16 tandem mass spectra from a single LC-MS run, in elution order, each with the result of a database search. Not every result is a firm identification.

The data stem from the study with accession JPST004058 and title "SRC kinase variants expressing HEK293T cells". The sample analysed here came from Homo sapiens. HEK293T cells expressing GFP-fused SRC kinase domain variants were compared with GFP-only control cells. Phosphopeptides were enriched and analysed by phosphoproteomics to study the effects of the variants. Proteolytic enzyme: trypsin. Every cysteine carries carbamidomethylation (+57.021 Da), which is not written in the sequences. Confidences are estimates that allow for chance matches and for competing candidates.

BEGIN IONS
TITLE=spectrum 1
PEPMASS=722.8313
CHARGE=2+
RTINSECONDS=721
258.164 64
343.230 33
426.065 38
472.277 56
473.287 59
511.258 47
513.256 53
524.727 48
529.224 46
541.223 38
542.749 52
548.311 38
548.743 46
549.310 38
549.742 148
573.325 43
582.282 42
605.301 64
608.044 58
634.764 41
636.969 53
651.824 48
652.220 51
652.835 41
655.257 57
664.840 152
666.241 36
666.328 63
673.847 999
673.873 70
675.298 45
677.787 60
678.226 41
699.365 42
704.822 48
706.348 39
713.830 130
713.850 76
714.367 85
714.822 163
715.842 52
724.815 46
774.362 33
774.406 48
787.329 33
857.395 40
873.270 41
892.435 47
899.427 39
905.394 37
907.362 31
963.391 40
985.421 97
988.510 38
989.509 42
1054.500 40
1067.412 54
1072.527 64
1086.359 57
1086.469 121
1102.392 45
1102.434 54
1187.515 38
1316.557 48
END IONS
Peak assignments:
m/z 343.230: y3 +PVK
m/z 472.277: y4 +E
m/z 573.325: y5 +T
m/z 985.421: y9
m/z 1086.469: y10 +T
m/z 1187.515: y11 +T
m/z 1316.557: y12 +E
m/z 1102.434: b10
m/z 988.510: y10-H3PO4
m/z 774.362: b8-H3PO4
m/z 673.847: precursor-H3PO4 2+
m/z 713.830: precursor-H2O 2+
m/z 989.509: y10-H3PO4 isotope
Call: KETTSGTS(ph)TEPVK 45% or KETTS(ph)GTSTEPVK 30% or KETTSGT(ph)STEPVK 15%

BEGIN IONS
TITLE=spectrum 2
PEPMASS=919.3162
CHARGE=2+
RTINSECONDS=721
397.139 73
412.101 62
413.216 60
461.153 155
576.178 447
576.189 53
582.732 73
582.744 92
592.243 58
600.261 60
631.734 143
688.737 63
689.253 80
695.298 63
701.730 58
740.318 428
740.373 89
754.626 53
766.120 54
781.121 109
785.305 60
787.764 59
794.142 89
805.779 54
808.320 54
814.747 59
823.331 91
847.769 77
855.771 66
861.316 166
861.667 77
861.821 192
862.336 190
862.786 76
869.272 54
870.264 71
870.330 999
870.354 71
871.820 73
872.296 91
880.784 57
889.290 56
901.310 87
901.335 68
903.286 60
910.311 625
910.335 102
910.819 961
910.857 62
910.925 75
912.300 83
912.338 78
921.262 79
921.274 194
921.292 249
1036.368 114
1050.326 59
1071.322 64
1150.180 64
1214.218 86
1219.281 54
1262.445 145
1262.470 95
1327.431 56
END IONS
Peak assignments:
m/z 413.216: y3 +HEK
m/z 740.318: y6 +PDD
m/z 1036.368: y8 +S(ph)E
m/z 1262.445: y10 +PE
m/z 631.734: y10 2+
m/z 689.253: y11 2+ +D
m/z 461.153: b4
m/z 576.178: b5 +D
m/z 582.744: y10-H3PO4 2+
m/z 1327.431: b12-H3PO4
m/z 870.330: precursor-H3PO4 2+
m/z 910.311: precursor-H2O 2+
m/z 910.819: precursor-NH3 2+
Call: ESEDDPES(ph)EPDDHEK 90%

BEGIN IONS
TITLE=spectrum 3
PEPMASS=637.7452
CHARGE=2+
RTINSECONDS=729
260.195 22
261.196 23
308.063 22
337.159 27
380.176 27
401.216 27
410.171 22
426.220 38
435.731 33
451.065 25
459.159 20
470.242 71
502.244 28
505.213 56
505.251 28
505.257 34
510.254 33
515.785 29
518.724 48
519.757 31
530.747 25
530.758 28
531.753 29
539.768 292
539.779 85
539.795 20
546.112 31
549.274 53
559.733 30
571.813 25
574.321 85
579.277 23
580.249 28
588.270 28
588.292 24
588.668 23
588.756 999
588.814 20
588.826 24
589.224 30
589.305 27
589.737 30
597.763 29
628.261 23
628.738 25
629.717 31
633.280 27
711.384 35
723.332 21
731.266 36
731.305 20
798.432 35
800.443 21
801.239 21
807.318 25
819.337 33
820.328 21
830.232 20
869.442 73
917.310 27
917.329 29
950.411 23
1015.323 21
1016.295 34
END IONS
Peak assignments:
m/z 260.195: y2 +IK
m/z 574.321: y5 +QAD
m/z 711.384: y6 +H
m/z 869.442: y8 +AS
m/z 518.724: y9 2+ +S(ph)
m/z 426.220: y8-H2O 2+
m/z 505.257: y10-H3PO4 2+
m/z 308.063: b3-H3PO4
m/z 917.310: b9-H3PO4
m/z 459.159: b9-H3PO4 2+
m/z 588.756: precursor-H3PO4 2+
m/z 628.738: precursor-H2O 2+
m/z 337.159: int. HQA
Call: S(ph)AS(ph)ASHQADIK 90% or S(ph)ASAS(ph)HQADIK 5%

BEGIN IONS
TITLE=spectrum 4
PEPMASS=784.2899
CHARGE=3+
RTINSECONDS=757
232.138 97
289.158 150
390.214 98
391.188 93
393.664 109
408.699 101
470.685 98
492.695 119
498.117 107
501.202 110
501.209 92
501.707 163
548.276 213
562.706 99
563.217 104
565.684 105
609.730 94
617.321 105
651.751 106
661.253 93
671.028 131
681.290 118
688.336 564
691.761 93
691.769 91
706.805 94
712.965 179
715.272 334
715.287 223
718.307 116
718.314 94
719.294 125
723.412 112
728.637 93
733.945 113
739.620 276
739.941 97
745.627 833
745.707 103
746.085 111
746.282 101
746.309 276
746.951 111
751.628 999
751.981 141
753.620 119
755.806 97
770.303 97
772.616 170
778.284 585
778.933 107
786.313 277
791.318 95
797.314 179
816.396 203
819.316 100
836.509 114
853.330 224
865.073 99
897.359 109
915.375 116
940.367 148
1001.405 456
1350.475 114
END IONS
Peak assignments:
m/z 232.138: y2 +GR
m/z 289.158: y3 +G
m/z 390.214: y4 +T
m/z 548.276: y6 +GT
m/z 715.272: y7 +S(ph)
m/z 786.313: y8 +A
m/z 393.664: y8 2+
m/z 1001.405: y10 +SQ
m/z 501.209: y10 2+
m/z 778.284: y15 2+
m/z 681.290: b6
m/z 853.330: b8 +DG
m/z 940.367: b9 +S
m/z 470.685: b9 2+
m/z 1350.475: b12 +S(ph)DQ
m/z 688.336: y8-H3PO4
m/z 816.396: y9-H3PO4
m/z 897.359: y9-NH3
m/z 408.699: y9-H3PO4 2+
m/z 492.695: y10-NH3 2+
m/z 562.706: b11-H3PO4 2+
m/z 751.628: precursor-H3PO4 3+
Call: HLDGEEDGSS(ph)DQSQAS(ph)GTTGGR 95%

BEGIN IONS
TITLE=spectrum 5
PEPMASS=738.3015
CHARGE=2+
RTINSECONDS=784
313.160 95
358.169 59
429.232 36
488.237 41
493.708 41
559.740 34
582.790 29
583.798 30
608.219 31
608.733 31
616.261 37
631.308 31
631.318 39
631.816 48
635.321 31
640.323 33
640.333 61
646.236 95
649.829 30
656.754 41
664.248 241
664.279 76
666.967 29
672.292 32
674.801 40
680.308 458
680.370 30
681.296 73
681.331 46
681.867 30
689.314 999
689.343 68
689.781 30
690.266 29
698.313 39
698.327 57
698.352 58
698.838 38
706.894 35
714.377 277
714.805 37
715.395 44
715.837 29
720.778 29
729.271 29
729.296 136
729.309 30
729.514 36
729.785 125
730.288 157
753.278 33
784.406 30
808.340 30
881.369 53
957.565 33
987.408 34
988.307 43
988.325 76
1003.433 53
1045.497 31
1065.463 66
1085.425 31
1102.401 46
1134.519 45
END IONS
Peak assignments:
m/z 714.377: y6
m/z 881.369: y7 +S(ph)
m/z 1065.463: y9 +PS
m/z 988.325: b8
m/z 608.219: b10 2+ +LN
m/z 358.169: y3-NH3
m/z 313.160: b3-H3PO4
m/z 664.248: b6-H3PO4
m/z 1003.433: b9-H3PO4
m/z 616.261: b11-H3PO4 2+
m/z 689.314: precursor-H3PO4 2+
m/z 729.296: precursor-H2O 2+
m/z 729.785: precursor-NH3 2+
m/z 730.288: precursor-NH3 2+ isotope
Call: SRS(ph)PSS(ph)PELNNK 60% or S(ph)RSPSS(ph)PELNNK 30%

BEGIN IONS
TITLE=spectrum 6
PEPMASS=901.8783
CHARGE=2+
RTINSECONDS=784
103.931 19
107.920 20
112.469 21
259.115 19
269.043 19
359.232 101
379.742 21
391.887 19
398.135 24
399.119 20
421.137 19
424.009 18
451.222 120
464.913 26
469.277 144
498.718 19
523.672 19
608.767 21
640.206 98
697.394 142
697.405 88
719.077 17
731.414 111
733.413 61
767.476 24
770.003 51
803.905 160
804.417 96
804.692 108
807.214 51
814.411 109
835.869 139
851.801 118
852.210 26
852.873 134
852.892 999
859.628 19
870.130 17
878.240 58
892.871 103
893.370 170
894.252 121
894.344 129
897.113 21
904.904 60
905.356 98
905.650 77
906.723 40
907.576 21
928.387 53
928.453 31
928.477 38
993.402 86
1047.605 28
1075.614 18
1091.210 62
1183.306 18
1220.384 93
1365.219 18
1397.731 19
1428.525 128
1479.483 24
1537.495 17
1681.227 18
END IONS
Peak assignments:
m/z 697.394: y6
m/z 640.206: b5
m/z 878.240: b7 +S(ph)A
m/z 1220.384: b10 +IDN
m/z 469.277: y4-NH3
m/z 1428.525: b12-NH3
m/z 852.892: precursor-H3PO4 2+
m/z 892.871: precursor-H2O 2+
m/z 893.370: precursor-NH3 2+
Call: RNSS(ph)DS(ph)AIDNPKPNK 50% or RNS(ph)SDS(ph)AIDNPKPNK 35%

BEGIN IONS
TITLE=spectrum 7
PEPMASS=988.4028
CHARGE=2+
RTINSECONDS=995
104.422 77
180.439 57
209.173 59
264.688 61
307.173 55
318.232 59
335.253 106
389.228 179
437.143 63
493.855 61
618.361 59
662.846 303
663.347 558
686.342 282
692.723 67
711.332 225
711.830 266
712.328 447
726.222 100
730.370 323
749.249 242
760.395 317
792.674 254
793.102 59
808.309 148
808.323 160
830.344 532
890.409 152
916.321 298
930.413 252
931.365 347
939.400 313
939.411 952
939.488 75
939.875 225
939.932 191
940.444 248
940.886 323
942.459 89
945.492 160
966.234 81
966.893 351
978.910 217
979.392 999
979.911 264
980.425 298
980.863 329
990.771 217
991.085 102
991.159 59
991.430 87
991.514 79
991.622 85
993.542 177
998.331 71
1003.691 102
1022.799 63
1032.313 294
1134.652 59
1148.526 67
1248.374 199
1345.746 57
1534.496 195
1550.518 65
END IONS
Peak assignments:
m/z 663.347: y7
m/z 760.395: y8 +P
m/z 711.332: y14 2+
m/z 830.344: y16 2+ +GT(ph)
m/z 931.365: y18 2+ +SD
m/z 808.309: b8
m/z 1032.313: b10 +GS(ph)
m/z 939.411: precursor-H3PO4 2+
m/z 979.392: precursor-H2O 2+
m/z 711.830: y14 2+ isotope
m/z 712.328: y14 2+ 2nd isotope
Call: GGSDGT(ph)PRGS(ph)PSPASVSSGR 60% or GGSDGT(ph)PRGSPS(ph)PASVSSGR 20%

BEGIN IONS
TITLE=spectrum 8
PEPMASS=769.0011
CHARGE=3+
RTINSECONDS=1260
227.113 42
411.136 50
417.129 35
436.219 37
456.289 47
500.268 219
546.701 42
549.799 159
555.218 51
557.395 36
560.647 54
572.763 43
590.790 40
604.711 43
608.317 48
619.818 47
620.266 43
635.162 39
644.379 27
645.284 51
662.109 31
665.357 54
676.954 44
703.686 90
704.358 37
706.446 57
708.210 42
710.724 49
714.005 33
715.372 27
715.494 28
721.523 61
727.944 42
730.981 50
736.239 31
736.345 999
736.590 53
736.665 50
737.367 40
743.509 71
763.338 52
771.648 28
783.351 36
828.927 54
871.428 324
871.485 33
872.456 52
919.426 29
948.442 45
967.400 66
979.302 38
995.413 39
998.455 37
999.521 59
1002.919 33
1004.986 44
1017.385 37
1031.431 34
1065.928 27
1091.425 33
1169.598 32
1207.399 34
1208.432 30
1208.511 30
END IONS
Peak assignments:
m/z 871.428: y8
m/z 436.219: y8 2+
m/z 999.521: y9 +K
m/z 500.268: y9 2+
m/z 549.799: y10 2+ +V
m/z 919.426: y16 2+
m/z 1031.431: y18 2+ +S(ph)G
m/z 411.136: b3 +SRS(ph)
m/z 635.162: b5 +GS(ph)
m/z 979.302: b8 +SQE
m/z 546.701: b9 2+ +L
m/z 1207.399: b10 +D
m/z 1065.928: b19 2+
m/z 227.113: b2-NH3
m/z 555.218: b10-H3PO4 2+
m/z 1208.511: b11-H3PO4
m/z 736.345: precursor-H3PO4 3+
m/z 763.338: precursor-NH3 3+
Call: SRS(ph)GS(ph)SQELDVKPSASPQER 45% or S(ph)RSGS(ph)SQELDVKPSASPQER 15% or SRS(ph)GSS(ph)QELDVKPSASPQER 15% or S(ph)RS(ph)GSSQELDVKPSASPQER 10%

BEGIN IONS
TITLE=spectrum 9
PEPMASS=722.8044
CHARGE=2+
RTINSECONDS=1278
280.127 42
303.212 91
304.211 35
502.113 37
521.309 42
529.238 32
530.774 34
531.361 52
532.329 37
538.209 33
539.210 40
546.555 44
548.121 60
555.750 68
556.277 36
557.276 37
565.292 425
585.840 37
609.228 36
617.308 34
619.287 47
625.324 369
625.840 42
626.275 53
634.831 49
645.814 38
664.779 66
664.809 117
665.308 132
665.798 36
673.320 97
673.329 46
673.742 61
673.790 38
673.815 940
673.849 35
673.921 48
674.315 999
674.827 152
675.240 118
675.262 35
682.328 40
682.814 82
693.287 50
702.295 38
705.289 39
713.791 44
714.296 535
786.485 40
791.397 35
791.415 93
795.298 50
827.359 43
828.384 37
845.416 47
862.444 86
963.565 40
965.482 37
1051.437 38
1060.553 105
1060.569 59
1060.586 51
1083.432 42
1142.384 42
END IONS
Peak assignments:
m/z 303.212: y2 +KR
m/z 791.415: y6
m/z 862.444: y7 +A
m/z 1060.553: y9 +PT
m/z 530.774: y9 2+
m/z 1142.384: b10
m/z 845.416: y7-NH3
m/z 565.292: y10-H3PO4 2+
m/z 673.815: precursor-H3PO4 2+
m/z 713.791: precursor-H2O 2+
m/z 714.296: precursor-NH3 2+
m/z 674.315: precursor-H3PO4 2+ isotope
Call: CGS(ph)PTAMEIDKR 90%

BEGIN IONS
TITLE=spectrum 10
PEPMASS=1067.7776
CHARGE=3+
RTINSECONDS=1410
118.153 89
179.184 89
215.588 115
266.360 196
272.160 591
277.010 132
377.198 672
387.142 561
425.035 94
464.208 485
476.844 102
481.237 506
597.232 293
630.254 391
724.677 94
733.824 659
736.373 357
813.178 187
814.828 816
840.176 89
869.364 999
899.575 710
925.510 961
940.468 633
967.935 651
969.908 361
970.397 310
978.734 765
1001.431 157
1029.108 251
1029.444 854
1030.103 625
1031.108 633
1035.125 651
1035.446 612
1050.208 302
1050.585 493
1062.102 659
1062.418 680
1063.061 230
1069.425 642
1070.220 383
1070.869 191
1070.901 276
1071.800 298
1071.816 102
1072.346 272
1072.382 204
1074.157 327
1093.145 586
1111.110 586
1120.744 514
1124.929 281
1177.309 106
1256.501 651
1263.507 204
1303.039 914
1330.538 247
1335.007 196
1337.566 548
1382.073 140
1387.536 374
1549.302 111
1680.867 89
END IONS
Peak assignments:
m/z 733.824: y12 2+
m/z 969.908: y16 2+
m/z 1303.039: y22 2+
m/z 272.160: b3 +SLA
m/z 597.232: b6 +ASS(ph)
m/z 1263.507: b12
m/z 1330.538: b24 2+
m/z 1337.566: y23-H3PO4 2+
m/z 1035.125: precursor-H3PO4 3+
m/z 1062.102: precursor-NH3 3+
Call: SLAASS(ph)PPPCSQPSQCPEEKPQESS(ph)PMK 35% or SLAASS(ph)PPPCSQPSQCPEEKPQES(ph)SPMK 15%

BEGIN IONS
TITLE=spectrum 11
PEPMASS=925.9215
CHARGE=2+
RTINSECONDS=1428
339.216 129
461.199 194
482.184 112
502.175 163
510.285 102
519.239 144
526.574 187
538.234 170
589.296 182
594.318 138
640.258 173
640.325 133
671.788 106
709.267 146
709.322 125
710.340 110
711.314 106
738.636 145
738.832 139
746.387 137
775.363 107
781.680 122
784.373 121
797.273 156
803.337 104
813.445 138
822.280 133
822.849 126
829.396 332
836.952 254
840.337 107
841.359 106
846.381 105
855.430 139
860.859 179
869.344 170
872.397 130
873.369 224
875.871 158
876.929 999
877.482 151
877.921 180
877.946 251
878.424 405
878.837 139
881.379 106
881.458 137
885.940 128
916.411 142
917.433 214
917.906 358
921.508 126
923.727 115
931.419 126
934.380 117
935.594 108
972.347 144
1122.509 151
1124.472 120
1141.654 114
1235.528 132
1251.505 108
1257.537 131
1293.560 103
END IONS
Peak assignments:
m/z 594.318: y5
m/z 538.234: b4
m/z 1257.537: b10
m/z 339.216: b3-H3PO4
m/z 876.929: precursor-H3PO4 2+
Call: RLS(ph)TS(ph)PDVIQGHQPR 35% or CLSAGCDGLLGSGALEDR 15% or RLST(ph)S(ph)PDVIQGHQPR 10% or RLS(ph)T(ph)SPDVIQGHQPR 5%

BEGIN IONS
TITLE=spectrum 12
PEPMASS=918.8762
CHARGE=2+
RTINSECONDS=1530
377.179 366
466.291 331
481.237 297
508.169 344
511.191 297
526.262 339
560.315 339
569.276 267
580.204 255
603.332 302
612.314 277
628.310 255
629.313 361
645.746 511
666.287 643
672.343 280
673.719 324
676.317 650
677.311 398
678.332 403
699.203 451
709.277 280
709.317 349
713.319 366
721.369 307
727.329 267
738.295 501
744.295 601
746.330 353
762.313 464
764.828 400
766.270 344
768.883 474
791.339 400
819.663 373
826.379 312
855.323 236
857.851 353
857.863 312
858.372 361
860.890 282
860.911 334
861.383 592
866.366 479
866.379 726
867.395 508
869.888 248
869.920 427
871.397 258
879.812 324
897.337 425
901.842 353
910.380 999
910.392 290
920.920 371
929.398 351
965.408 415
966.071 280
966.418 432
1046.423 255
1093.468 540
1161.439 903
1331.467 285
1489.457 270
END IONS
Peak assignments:
m/z 676.317: y5
m/z 791.339: y6 +D
m/z 965.408: y8 +SS
m/z 1093.468: y9 +Q
m/z 744.295: b6
m/z 1046.423: b9 +QSS
m/z 1161.439: b10 +D
m/z 612.314: y5-CH4SO
m/z 580.204: b5-NH3
m/z 855.323: b7-NH3
m/z 869.888: precursor-H3PO4 2+
m/z 910.380: precursor-NH3 2+
m/z 966.418: y8 isotope
Call: QSSLT(ph)FQSSDPEQM(ox)R 40% or QSS(ph)LTFQSSDPEQM(ox)R 35% or QS(ph)SLTFQSSDPEQM(ox)R 15%

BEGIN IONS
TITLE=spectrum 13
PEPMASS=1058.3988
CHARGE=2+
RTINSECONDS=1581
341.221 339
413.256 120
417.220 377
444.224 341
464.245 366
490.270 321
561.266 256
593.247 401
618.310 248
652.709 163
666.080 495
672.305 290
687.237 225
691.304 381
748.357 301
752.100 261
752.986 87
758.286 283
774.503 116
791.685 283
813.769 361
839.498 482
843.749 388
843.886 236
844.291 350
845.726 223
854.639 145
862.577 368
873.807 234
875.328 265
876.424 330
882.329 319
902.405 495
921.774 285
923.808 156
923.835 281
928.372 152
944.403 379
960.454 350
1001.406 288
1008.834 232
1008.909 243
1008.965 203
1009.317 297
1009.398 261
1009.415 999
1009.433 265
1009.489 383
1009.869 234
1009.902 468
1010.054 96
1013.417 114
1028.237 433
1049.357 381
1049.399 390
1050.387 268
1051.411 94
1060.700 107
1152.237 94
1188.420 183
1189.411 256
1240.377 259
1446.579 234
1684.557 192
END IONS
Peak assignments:
m/z 561.266: y4
m/z 1188.420: y9
m/z 923.808: y15 2+
m/z 341.221: b4
m/z 928.372: b9
m/z 1684.557: b15
m/z 672.305: y5-H2O
m/z 843.749: y13-H2O 2+
m/z 1009.398: precursor-H3PO4 2+
m/z 1049.399: precursor-H2O 2+
Call: GLVAAYS(ph)GESDS(ph)EEEQER 70% or GLVAAYS(ph)GES(ph)DSEEEQER 15%

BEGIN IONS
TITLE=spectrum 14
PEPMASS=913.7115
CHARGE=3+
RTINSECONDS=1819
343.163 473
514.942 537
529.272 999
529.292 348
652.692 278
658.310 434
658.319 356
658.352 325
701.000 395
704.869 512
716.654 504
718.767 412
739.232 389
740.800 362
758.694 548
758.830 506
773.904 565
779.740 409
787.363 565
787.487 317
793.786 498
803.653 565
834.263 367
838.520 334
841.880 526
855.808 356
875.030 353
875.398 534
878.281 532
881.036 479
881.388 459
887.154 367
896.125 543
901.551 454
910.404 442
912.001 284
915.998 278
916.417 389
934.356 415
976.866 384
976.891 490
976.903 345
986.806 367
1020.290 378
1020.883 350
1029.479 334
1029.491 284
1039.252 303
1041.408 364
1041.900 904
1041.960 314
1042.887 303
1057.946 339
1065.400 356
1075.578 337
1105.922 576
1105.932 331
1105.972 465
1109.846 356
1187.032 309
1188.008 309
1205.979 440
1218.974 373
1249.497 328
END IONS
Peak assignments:
m/z 529.272: y4
m/z 658.319: y5 +E
m/z 787.363: y6 +E
m/z 916.417: y7 +E
m/z 1029.479: y8 +L
m/z 658.352: b6
m/z 855.808: b14 2+
m/z 976.891: b16 2+ +LE
m/z 1041.408: b17 2+ +E
m/z 1105.922: b18 2+ +E
m/z 1218.974: b20 2+ +PE
m/z 1105.972: y18-H3PO4 2+
m/z 881.036: precursor-H3PO4 3+
Call: LESTARPS(ph)ESS(ph)EEFLEEEPEQR 35% or LESTARPS(ph)ES(ph)SEEFLEEEPEQR 30% or LESTARPSES(ph)S(ph)EEFLEEEPEQR 20%

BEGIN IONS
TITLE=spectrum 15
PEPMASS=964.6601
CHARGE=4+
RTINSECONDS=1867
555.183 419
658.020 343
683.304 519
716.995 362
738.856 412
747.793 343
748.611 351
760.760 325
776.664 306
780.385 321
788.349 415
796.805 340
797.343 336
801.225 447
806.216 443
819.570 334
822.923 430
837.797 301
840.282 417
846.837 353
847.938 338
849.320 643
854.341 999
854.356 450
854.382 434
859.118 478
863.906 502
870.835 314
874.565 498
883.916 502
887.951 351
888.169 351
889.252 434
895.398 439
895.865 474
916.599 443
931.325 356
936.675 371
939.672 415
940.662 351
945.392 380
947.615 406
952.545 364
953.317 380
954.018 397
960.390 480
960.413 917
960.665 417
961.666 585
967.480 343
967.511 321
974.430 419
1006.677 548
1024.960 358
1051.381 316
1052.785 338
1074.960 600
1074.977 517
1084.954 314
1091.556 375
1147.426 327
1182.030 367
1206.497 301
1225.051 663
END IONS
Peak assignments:
m/z 895.398: y16 2+
m/z 683.304: y18 3+ +EE
m/z 1074.977: y19 2+ +T
m/z 716.995: y19 3+
m/z 1225.051: y22 2+ +SNV
m/z 849.320: b6
m/z 1051.381: b8 +SD
m/z 555.183: b4-NH3
m/z 1147.426: b9-NH3
m/z 960.413: precursor-NH3 4+
m/z 960.665: precursor-NH3 4+ isotope
Call: QISY(ph)NYSDLDQSNVTEETPEGEEHHPVADTENK 35% or QISYNY(ph)SDLDQSNVTEETPEGEEHHPVADTENK 20%

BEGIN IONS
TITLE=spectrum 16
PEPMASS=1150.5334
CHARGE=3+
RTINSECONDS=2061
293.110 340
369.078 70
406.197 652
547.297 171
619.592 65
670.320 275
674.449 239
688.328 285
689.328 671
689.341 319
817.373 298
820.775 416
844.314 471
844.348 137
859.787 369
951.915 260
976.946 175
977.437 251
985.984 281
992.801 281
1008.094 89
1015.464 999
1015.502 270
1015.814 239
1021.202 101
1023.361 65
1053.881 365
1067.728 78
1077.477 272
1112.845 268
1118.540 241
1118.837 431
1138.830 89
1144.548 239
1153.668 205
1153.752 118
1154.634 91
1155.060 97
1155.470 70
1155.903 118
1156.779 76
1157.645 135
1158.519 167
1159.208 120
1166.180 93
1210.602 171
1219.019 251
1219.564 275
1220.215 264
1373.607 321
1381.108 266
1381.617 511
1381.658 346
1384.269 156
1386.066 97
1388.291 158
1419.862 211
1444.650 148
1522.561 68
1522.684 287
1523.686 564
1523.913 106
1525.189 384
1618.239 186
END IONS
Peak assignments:
m/z 1381.617: y26 2+
m/z 1522.684: y29 2+ +PGQ
m/z 1015.464: y29 3+
m/z 293.110: b2 +EY
m/z 406.197: b3 +I
m/z 688.328: b6 +PGQ
m/z 1210.602: b11
m/z 977.437: y9-H2O
m/z 1219.019: y23-H2O 2+
m/z 670.320: b6-H2O
m/z 1219.564: b23-NH3 2+
Call: EYIPGQPPLSQSSDSSPTRNSEPAGLET(ph)PEAK 45%